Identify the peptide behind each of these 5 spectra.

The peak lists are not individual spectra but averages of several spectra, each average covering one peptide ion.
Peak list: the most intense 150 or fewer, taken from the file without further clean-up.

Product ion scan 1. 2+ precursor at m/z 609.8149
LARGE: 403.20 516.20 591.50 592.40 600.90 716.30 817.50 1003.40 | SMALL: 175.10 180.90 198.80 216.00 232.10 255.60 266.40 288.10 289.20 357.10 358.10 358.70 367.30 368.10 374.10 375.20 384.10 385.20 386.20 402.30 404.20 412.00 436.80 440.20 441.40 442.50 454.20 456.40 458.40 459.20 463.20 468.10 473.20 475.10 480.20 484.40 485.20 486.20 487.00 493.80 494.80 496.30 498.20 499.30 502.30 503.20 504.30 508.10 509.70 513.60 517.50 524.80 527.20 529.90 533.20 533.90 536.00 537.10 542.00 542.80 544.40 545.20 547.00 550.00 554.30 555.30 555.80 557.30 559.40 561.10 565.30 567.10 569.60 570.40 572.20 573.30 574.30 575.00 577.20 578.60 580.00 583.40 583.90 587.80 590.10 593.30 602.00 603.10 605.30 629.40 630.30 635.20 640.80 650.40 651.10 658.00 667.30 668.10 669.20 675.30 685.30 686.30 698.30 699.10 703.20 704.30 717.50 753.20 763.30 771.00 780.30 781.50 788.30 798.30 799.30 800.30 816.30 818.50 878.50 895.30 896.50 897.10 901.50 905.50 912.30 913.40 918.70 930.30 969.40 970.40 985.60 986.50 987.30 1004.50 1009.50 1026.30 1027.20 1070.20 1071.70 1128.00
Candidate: TNWTSLLNGGR (0.99)
Chemical formula: C52H83N17O17; Calculated mass: 1217.6153 Da; Species: Escherichia coli
Matched peaks: 232.10 = y2 +GR, 289.20 = y3 +G, 403.20 = y4 +N, 516.20 = y5 +L, 629.40 = y6 +L, 716.30 = y7 +S, 817.50 = y8 +T, 1003.40 = y9 +W, 502.30 = y9 2+, 216.00 = b2 +TN, 402.30 = b3 +W, 590.10 = b5 +TS, 703.20 = b6 +L, 816.30 = b7 +L, 930.30 = b8 +N, 386.20 = y4-NH3, 499.30 = y5-NH3, 698.30 = y7-H2O, 384.10 = b3-H2O, 485.20 = b4-H2O, 486.20 = b4-NH3, 572.20 = b5-H2O, 685.30 = b6-H2O, 798.30 = b7-H2O, 913.40 = b8-NH3, 475.10 = a4, 799.30 = b7-NH3 or y8-H2O, 600.90 = prec-H2O 2+, 404.20 = y4 M+1, 630.30 = y6 M+1, 704.30 = b6 M+1, 818.50 = y8 M+1, 1004.50 = y9 M+1

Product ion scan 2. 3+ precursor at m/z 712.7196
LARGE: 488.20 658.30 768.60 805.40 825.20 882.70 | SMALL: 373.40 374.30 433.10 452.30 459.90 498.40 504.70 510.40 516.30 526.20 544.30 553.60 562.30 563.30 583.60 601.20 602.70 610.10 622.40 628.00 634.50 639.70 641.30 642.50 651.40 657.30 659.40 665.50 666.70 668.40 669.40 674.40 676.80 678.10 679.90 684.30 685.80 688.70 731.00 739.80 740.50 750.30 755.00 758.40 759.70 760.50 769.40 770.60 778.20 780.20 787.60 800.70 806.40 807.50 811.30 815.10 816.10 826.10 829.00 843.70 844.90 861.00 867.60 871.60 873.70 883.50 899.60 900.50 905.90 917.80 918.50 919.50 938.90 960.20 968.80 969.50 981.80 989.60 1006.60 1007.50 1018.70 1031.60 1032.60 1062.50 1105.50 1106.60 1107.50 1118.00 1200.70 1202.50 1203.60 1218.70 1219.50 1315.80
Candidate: TVTM(+15.99)LPSFIVILM(+15.99)GLDPTR (0.99)
Chemical formula: C96H162N22O28S2; Calculated mass: 2135.1370 Da; Species: Escherichia coli
Matched peaks: 373.40 = y3 +PTR, 488.20 = y4 +D, 658.30 = y6 +GL, 805.40 = y7 +M(+15.99), 918.50 = y8 +L, 1031.60 = y9 +I, 516.30 = y9 2+, 622.40 = y11 2+ +IV, 968.80 = y17 2+, 562.30 = b5, 1006.60 = b9, 1105.50 = b10 +V, 1218.70 = b11 +I, 610.10 = b11 2+, 666.70 = b12 2+ +L, 768.60 = b14 2+ +M(+15.99)G, 825.20 = b15 2+ +L, 882.70 = b16 2+ +D, 981.80 = b18 2+ +PT, 759.70 = b14-H2O 2+, 816.10 = b15-H2O 2+, 739.80 = y13 2+ or b13 2+, 374.30 = y3 M+1, 563.30 = b5 M+1, 806.40 = y7 M+1, 919.50 = y8 M+1, 1007.50 = b9 M+1, 1032.60 = y9 M+1, 1106.60 = b10 M+1

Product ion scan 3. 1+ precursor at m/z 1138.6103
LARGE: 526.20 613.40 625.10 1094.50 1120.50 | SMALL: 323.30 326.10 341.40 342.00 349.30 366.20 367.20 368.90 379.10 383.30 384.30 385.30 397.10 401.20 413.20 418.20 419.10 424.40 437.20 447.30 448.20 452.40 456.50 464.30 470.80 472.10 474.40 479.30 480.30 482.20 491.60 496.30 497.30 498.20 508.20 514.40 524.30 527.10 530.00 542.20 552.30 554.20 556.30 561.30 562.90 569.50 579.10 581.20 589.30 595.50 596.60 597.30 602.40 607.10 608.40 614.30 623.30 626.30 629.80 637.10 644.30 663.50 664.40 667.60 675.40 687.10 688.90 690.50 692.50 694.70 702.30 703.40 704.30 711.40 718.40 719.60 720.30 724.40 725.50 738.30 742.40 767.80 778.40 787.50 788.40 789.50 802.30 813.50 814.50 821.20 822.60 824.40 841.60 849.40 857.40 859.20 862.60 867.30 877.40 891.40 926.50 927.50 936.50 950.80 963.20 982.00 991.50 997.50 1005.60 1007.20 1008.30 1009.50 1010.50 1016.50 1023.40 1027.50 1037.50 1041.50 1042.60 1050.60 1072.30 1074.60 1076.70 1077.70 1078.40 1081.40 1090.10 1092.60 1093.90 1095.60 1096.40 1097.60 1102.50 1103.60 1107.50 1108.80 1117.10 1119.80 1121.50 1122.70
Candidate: Q(-17.03)TLAEVIEPR (0.99)
Chemical formula: C50H83N13O17; Calculated mass: 1137.6030 Da; Species: Escherichia coli
Matched peaks: 613.40 = y5, 813.50 = y7 +AE, 926.50 = y8 +L, 397.10 = b4, 526.20 = b5 +E, 625.10 = b6 +V, 738.30 = b7 +I, 1009.50 = y9-H2O, 508.20 = b5-H2O, 607.10 = b6-H2O, 1120.50 = prec-H2O, 527.10 = b5 M+1, 614.30 = y5 M+1, 814.50 = y7 M+1, 927.50 = y8 M+1, 1010.50 = y9-H2O M+1

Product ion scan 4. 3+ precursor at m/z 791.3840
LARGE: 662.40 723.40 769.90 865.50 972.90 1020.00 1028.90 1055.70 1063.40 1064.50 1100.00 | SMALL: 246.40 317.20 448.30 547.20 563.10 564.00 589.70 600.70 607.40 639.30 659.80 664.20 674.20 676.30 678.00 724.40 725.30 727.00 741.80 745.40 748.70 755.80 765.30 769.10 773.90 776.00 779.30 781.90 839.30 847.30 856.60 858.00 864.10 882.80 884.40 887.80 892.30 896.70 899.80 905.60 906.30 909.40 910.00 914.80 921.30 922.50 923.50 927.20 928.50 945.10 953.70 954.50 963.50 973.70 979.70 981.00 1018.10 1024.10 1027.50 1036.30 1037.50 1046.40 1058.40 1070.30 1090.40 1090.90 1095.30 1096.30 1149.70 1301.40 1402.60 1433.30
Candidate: SYYINQGTPAQLGGM(+15.99)LVDMAAR (0.99)
Chemical formula: C102H162N28O33S2; Calculated mass: 2371.1301 Da; Species: Escherichia coli
Matched peaks: 317.20 = y3 +AAR, 448.30 = y4 +M, 563.10 = y5 +D, 662.40 = y6 +V, 1036.30 = y10, 1149.70 = y11 +L, 639.30 = y12 2+ +Q, 723.40 = y14 2+ +PA, 773.90 = y15 2+ +T, 923.50 = y18 2+ +NQG, 927.20 = b8, 1095.30 = b10 +PA, 905.60 = b17 2+, 1028.90 = b19 2+ +DM, 1100.00 = b21 2+ +AA, 909.40 = b8-H2O, 659.80 = b12-H2O 2+, 1096.30 = b10 M+1

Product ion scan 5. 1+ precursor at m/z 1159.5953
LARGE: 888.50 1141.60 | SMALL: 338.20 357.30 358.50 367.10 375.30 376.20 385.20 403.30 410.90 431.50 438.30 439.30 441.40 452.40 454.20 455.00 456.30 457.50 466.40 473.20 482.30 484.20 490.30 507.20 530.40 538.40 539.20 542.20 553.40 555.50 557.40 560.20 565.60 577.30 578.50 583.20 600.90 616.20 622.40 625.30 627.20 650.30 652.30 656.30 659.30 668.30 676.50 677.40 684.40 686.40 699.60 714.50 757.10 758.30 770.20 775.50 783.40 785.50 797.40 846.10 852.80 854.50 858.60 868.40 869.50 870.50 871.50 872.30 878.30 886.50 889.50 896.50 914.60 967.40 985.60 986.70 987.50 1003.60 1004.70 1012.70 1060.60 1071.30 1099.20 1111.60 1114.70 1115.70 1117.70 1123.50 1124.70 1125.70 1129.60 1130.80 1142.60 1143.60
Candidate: VGDIVVSDEAR (0.99)
Chemical formula: C48H82N14O19; Calculated mass: 1158.5881 Da; Species: Escherichia coli
Matched peaks: 375.30 = y3 +EAR, 577.30 = y5 +SD, 676.50 = y6 +V, 888.50 = y8 +IV, 1003.60 = y9 +D, 1141.60 = prec-H2O, 376.20 = y3 M+1, 677.40 = y6 M+1, 889.50 = y8 M+1, 1004.70 = y9 M+1

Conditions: Organism of origin: Escherichia coli. Which fragmentation method? CID. Fragments were measured at unit resolution, so match them within 0.5 m/z.